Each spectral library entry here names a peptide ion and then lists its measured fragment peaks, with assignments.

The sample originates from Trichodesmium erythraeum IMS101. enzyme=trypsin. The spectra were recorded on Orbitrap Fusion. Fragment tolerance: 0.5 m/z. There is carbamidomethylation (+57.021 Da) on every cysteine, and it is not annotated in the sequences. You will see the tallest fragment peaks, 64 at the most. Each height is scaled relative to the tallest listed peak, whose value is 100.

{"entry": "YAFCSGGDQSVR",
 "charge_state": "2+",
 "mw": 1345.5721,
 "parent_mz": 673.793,
 "ms2": [[130.20,4],[133.00,8],[136.02,19],[137.18,6],[164.97,11],[171.13,6],[175.11,4,"y1"],[207.13,20,"a2"],[220.09,5],[235.00,24,"b2"],[260.03,5],[274.18,6,"y2"],[302.15,4],[303.98,5],[308.10,8],[337.16,7],[361.21,4,"y3"],[382.19,5,"b3"],[383.99,5],[387.10,4],[389.06,4],[395.18,4],[413.14,6],[443.15,5],[458.83,4],[471.25,8,"y4-H2O"],[472.21,5],[479.14,4],[489.10,18,"y4"],[506.95,4],[529.86,5],[533.04,6],[543.59,7],[552.19,4],[578.27,4],[604.24,5,"y5"],[605.16,5],[623.40,23],[628.99,4],[650.34,4],[653.20,11],[694.22,4],[700.31,9,"y7-H2O"],[718.30,26,"y7"],[719.35,10,"y7 13C"],[755.80,5],[780.64,6],[798.52,5],[805.28,100,"y8"],[805.61,8],[806.32,33],[820.80,7],[828.40,5],[846.32,6],[901.25,5],[917.42,8],[937.28,5],[965.35,45,"y9"],[966.29,8,"y9 13C"],[1100.61,5],[1112.43,31,"y10"],[1113.44,6,"y10 13C"],[1183.58,8,"y11"],[1184.29,5]]}
Confidence in the match: 99%